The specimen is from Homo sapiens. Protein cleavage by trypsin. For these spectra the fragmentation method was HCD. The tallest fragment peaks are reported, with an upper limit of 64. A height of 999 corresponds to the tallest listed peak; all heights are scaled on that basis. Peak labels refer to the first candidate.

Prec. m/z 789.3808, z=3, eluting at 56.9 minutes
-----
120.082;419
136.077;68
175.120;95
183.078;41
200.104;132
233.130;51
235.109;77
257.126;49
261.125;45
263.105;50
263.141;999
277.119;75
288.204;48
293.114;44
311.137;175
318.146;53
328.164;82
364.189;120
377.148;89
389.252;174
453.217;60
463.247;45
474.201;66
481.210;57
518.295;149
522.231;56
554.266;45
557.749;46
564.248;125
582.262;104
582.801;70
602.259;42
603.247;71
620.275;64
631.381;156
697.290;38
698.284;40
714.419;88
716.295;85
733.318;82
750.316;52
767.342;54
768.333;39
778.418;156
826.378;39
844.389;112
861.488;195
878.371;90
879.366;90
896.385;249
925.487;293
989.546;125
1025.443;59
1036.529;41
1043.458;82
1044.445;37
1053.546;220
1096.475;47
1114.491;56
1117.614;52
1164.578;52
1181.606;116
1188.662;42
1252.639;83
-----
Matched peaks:
- 175.120: y1+
- 288.204: y2+
- 389.252: y3+
- 518.295: y4+
- 631.381: y5+
- 778.418: y6+
- 925.487: y7+
- 463.247: y7++
- 1053.546: y8+
- 1181.606: y9+
- 1252.639: y10+
- 200.104: b2+
- 328.164: b3+
- 620.275: b5+
- 767.342: b6+
- 896.385: b7+
- 1043.458: b8+
- 1114.491: b9+
- 714.419: y6-CH4SO+
- 861.488: y7-CH4SO+
- 989.546: y8-CH4SO+
- 1036.529: y8-NH3+
- 1117.614: y9-CH4SO+
- 1164.578: y9-NH3+
- 183.078: b2-NH3+
- 311.137: b3-NH3+
- 474.201: b4-NH3+
- 602.259: b5-H2O+
- 603.247: b5-NH3+
- 750.316: b6-NH3+
- 878.371: b7-H2O+
- 879.366: b7-NH3+
- 1025.443: b8-H2O+
- 1096.475: b9-H2O+
- 257.126: int QQ
- 277.119: int EF
- 293.114: int YE
- 120.082: Imm-F
- 136.077: Imm-Y
Peptide candidates:
- QAQYEFEFAAQQFM[Oxidation]LETLR (99%)
Modified residues: oxidation on M14
Calculated monoisotopic mass: 2365.1049 Da
Precursor mass error: +6.6 ppm
Matched intensity: 62%
From protein: Hyaluronidase-2 (HYAL2, Q12891)
Precursor neutral mass: 2365.121 Da
Order not shown by the fragments: Q1-A2, Y4-E5